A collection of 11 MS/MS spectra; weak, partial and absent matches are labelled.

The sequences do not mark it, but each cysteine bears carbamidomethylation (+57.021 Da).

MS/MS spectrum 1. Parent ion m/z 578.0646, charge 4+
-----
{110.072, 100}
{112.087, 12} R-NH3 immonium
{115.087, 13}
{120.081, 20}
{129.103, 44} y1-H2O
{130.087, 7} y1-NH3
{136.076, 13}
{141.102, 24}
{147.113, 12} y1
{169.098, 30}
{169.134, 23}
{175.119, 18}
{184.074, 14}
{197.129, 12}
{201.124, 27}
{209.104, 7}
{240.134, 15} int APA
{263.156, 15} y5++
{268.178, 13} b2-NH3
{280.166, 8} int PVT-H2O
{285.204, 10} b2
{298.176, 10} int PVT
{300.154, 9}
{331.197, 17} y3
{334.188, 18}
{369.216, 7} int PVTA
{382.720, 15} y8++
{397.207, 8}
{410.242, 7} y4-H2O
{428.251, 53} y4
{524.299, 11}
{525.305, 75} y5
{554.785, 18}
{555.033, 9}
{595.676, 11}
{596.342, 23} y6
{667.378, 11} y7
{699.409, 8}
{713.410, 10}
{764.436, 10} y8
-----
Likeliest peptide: KRPS[Phospho]TATLNKPVTAPAAPPPSK, unlikely or KRPSTAT[Phospho]LNKPVTAPAAPPPSK, unlikely or KRPSTATLNKPVT[Phospho]APAAPPPSK, unlikely or KRPST[Phospho]ATLNKPVTAPAAPPPSK, unlikely
Localization is not certain.

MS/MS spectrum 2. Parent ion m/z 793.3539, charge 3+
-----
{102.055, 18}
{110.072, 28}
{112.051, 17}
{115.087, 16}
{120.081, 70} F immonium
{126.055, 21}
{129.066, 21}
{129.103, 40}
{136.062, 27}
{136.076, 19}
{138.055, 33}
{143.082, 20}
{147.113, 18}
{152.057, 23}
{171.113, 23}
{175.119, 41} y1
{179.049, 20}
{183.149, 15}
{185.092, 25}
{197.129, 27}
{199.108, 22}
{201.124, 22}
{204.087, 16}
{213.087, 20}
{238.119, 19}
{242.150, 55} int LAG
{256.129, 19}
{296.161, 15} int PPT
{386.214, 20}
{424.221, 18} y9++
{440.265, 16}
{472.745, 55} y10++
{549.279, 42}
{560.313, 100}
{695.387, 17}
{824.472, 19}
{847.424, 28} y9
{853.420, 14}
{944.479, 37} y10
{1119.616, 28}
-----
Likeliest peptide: S[Phospho]SSGLSDTLAGSSGFPPTSSGSVGR, unlikely or SSS[Phospho]GLSDTLAGSSGFPPTSSGSVGR, unlikely or SS[Phospho]SGLSDTLAGSSGFPPTSSGSVGR, unlikely or SSSGLS[Phospho]DTLAGSSGFPPTSSGSVGR, unlikely
Localization is not certain.

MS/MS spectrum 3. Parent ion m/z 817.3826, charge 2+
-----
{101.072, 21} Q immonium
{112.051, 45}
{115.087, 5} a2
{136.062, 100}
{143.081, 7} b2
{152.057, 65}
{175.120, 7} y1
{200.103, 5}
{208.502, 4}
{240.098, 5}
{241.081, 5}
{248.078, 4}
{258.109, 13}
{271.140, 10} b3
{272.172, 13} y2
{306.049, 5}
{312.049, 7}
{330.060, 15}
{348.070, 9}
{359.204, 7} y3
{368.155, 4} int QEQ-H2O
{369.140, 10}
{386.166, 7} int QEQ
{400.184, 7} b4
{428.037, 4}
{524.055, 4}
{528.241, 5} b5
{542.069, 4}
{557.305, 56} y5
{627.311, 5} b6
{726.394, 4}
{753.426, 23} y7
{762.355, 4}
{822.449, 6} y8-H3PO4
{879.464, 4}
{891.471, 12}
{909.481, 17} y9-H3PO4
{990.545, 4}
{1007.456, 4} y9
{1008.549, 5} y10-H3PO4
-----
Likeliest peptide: AAQEQVSS[Phospho]PVPTSPR, probable or AAQEQVS[Phospho]SPVPTSPR, unlikely
Localization is not certain.
Modified residues: phosphorylation on S8
Precursor error: -0.1 ppm

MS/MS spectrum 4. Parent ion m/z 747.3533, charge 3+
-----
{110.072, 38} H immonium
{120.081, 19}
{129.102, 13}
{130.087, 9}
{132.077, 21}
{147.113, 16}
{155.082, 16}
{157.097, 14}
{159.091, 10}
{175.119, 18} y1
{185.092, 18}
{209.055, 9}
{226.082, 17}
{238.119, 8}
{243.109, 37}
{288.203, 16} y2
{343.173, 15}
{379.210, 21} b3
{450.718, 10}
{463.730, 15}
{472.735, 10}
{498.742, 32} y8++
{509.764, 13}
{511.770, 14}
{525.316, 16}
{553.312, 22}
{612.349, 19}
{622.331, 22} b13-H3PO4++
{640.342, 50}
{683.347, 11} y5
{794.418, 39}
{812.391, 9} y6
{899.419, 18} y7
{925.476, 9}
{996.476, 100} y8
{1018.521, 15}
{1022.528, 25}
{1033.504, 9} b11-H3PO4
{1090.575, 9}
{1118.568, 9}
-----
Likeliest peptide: LQHPS[Phospho]AASTSALPSEEHELR, unlikely or LQHPSAASTS[Phospho]ALPSEEHELR, unlikely or LQHPSAAS[Phospho]TSALPSEEHELR, unlikely or LQHPSAAST[Phospho]SALPSEEHELR, unlikely
Localization is not certain.

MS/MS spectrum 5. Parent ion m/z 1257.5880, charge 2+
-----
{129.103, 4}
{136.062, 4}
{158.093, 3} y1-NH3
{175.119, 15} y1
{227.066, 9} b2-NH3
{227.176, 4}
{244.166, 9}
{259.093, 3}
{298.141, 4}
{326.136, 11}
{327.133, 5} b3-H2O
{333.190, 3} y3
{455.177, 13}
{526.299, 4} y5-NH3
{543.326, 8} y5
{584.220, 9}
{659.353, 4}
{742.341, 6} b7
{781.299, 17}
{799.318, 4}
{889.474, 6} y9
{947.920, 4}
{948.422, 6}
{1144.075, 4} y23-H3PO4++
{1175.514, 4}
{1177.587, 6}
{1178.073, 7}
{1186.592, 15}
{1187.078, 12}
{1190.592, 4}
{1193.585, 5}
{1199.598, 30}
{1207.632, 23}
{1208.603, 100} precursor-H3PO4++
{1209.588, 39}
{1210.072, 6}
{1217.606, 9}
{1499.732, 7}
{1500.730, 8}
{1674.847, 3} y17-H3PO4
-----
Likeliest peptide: ENTSGPRPYAQTGVS[Phospho]GTSTPIGTR, possible or ENTSGPRPYAQT[Phospho]GVSGTSTPIGTR, unlikely
Localization is not certain.

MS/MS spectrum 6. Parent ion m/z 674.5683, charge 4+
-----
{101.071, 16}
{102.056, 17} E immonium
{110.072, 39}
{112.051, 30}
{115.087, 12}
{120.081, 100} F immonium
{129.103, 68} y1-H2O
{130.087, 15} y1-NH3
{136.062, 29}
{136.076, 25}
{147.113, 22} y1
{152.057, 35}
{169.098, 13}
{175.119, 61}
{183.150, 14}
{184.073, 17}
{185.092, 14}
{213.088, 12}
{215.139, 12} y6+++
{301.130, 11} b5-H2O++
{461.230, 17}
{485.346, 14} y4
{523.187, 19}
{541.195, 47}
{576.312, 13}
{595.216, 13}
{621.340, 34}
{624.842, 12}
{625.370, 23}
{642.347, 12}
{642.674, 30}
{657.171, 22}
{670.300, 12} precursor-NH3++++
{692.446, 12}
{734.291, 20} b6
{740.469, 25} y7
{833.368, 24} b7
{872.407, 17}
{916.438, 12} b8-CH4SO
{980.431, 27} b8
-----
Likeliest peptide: MM[Oxidation]SRPDVFPPS[Phospho]PESAETPASPLKK, possible or M[Oxidation]MSRPDVFPPS[Phospho]PESAETPASPLKK, unlikely or M[Oxidation]MSRPDVFPPSPESAET[Phospho]PASPLKK, unlikely or M[Oxidation]MSRPDVFPPSPES[Phospho]AETPASPLKK, unlikely
Localization is not certain.

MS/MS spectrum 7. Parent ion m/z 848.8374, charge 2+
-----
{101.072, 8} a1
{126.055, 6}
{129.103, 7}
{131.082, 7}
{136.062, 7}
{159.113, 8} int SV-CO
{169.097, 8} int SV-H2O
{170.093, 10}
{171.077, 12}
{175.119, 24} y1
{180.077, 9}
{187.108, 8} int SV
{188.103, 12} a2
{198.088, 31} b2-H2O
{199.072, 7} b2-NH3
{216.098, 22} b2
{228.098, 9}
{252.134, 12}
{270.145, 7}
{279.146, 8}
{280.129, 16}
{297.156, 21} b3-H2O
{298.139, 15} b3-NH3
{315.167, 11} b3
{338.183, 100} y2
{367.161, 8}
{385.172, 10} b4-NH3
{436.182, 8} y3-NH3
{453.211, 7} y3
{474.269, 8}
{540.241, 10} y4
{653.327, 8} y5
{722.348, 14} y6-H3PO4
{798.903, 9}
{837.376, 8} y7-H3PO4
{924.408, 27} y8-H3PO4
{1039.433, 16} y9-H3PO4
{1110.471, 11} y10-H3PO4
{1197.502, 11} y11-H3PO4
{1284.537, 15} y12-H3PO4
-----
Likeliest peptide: QSVSSADSDS[Phospho]LSDYR, confident
Modified residues: phosphorylation on S10
Precursor error: -1.3 ppm

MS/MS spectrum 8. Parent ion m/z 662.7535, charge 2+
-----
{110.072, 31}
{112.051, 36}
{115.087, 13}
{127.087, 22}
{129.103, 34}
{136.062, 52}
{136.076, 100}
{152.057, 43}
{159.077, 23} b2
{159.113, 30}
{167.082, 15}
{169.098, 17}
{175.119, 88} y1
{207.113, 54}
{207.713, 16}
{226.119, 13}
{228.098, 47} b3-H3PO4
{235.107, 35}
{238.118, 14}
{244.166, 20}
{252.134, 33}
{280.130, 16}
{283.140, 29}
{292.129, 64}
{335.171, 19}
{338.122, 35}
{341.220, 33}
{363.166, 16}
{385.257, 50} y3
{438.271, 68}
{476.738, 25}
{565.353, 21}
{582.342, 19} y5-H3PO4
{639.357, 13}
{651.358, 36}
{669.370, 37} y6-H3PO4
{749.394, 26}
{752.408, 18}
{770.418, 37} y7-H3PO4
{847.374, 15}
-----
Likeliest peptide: TGS[Phospho]MTSS[Phospho]QPLR, likely or TGS[Phospho]MTS[Phospho]SQPLR, unlikely or T[Phospho]GSMTSS[Phospho]QPLR, unlikely
Localization is not certain.

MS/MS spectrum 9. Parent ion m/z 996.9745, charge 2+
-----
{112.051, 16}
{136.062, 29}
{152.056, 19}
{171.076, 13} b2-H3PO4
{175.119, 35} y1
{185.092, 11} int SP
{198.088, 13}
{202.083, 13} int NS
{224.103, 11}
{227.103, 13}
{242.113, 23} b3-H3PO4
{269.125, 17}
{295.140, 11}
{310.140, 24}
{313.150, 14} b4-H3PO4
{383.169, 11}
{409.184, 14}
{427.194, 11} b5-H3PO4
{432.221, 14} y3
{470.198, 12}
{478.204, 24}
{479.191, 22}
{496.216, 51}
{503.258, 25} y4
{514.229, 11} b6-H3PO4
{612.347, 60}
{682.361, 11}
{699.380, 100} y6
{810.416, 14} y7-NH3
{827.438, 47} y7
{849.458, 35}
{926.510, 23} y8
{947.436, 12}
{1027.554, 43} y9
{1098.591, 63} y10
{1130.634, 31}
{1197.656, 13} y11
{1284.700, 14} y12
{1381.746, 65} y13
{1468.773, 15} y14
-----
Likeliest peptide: TS[Phospho]AANSPSVATVQPVAQER, likely or T[Phospho]SAANSPSVATVQPVAQER, unlikely
Localization is not certain.

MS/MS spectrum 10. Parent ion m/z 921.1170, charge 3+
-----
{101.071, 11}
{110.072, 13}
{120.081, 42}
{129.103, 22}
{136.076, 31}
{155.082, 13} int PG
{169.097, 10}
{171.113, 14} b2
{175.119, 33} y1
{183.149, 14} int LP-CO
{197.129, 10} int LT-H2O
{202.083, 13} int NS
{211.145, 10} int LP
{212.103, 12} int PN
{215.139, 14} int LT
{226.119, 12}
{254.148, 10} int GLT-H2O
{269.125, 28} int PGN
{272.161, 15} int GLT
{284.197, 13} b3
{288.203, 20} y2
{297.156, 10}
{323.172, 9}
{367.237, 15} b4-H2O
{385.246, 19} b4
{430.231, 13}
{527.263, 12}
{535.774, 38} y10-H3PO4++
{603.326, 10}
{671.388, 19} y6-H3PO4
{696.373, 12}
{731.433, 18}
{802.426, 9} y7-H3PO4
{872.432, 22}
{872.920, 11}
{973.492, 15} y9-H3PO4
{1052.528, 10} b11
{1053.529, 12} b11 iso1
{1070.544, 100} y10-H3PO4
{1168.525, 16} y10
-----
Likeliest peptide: LGLTPNTNSPGNISNLPGNMSNLS[Phospho]LR, possible or LGLTPNTNSPGNISNLPGNMS[Phospho]NLSLR, unlikely
Localization is not certain.

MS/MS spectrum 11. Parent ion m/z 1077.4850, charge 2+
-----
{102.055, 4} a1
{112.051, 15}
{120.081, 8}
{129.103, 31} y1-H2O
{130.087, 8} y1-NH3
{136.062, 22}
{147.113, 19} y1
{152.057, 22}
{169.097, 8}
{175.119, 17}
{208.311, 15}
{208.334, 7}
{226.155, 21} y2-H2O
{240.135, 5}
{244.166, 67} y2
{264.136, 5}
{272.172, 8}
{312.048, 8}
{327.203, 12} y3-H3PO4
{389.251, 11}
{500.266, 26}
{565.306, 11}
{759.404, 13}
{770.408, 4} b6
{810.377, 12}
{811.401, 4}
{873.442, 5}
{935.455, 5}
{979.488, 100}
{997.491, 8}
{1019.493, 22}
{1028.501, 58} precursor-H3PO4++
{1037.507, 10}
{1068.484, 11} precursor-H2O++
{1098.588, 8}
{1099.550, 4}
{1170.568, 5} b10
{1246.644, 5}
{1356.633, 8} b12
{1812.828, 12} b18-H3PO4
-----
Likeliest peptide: EIERLEAEEAGEASGSAT[Phospho]PK, likely

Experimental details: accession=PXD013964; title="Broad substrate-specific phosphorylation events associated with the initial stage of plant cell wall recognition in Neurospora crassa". The specimen is from Neurospora crassa. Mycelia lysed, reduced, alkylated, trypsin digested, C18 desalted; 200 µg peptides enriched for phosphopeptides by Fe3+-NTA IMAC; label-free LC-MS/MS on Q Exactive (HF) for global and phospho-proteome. For digestion, trypsin was used.